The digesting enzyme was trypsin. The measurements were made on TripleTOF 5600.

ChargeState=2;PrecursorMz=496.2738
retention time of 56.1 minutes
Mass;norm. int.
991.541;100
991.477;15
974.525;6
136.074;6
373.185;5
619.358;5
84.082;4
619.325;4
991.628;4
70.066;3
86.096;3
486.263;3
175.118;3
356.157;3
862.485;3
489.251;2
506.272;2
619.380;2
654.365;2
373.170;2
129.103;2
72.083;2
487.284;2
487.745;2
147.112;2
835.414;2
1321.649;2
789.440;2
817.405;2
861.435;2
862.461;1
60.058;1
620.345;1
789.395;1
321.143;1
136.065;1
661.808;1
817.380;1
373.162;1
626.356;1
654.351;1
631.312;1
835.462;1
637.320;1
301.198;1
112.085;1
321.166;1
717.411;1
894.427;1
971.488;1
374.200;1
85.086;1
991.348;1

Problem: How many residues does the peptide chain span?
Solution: 8 amino acid residues.

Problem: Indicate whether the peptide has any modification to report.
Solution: The answer is no.

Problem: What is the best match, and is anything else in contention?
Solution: RTDLPAYR - 0.99

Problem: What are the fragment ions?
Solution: 70.066 = imm(P) | 86.096 = imm(L/I) | 112.085 = imm(R-NH3) | 136.074 = imm(Y) | 175.118 = y_1 | 321.166 = y_2-NH3 | 356.157 = b_3-NH3 | 373.185 = b_3 | 486.263 = b_4 | 487.284 = precursor-H2O^2 | 487.745 = precursor-NH3^2 | 489.251 = y_4-NH3 | 506.272 = y_4 | 619.358 = y_5 | 626.356 = a_6 | 637.320 = b_6-NH3 | 654.351 = b_6 | 817.405 = b_7 | 835.414 = y_7

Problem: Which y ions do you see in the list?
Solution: y1, y4, y5 and y7.

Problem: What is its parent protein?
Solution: Small ribosomal subunit protein uS15 (rpsO, A5VJ89, Limosilactobacillus reuteri), residues 72 to 79.

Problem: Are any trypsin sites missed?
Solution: It contains 1, located after R1.